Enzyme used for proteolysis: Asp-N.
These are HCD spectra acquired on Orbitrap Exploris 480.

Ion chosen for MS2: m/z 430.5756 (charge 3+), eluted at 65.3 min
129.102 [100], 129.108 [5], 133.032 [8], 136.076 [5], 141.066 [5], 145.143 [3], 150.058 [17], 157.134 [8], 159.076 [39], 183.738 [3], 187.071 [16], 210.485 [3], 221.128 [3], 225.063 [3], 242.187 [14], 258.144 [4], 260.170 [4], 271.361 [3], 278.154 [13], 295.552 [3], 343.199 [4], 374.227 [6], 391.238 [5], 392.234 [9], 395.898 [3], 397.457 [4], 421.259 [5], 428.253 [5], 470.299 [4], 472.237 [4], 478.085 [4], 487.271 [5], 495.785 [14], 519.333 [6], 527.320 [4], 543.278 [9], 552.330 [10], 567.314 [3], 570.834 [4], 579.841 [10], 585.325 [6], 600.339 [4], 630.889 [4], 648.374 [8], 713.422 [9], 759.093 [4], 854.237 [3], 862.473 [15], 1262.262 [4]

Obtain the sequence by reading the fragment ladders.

Precursor record: m/z 430.5756 | charge 3+ | neutral mass 1288.705 Da.

y series | from C-terminus | start H2O + H+ (19.018):
y1 150.058: +131.040 = M
y2 278.154: +128.096 = K
y3 391.238: +113.084 = L/I
y4 519.333: +128.095 = K
y5 648.374: +129.041 = E
y7 862.473: +214.099 = a gap consistent with D + V
Last y -> MH+ (whole peptide): 427.24 = an unresolved gap

b series, read from the N-terminus, beginning at a proton (1.007):
b ion 187.071: +186.064 = a gap consistent with W, or A + D, or E + G
b ion 428.253: +241.182 = a gap consistent with K + L/I
b ion 543.278: +115.025 = D

The complement of y 648.374 lies 99.07 from b 543.278: V

These singly charged ions give only part of the sequence: [gap 186.064][gap 241.182]DVEKLKM. L stands for leucine or isoleucine, which have the same mass.

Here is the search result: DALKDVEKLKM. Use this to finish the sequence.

- DA: calculated 186.064, observed 186.064
- LK: calculated 241.179, observed 241.182
Peptide mass: 1288.706 Da (calculated).

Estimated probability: 0.99
Fragment annotation: 159.08 a2 | 150.06 y1 | 187.07 b2 | 862.47 y7 | 495.79 y8++ | 242.19 int. LK | 278.15 y2 | 552.33 y9++ | 392.23 y10+++ | 543.28 b5 | 648.37 y5 | 519.33 y4 | 374.23 y6++ | 391.24 y3 | 487.27 y8-NH3++ | 428.25 b4 | 260.17 y4++ | 470.30 int. VEKL | 472.24 int. KDVE | 343.20 int. KDV | 258.14 int. EK | 570.83 b10++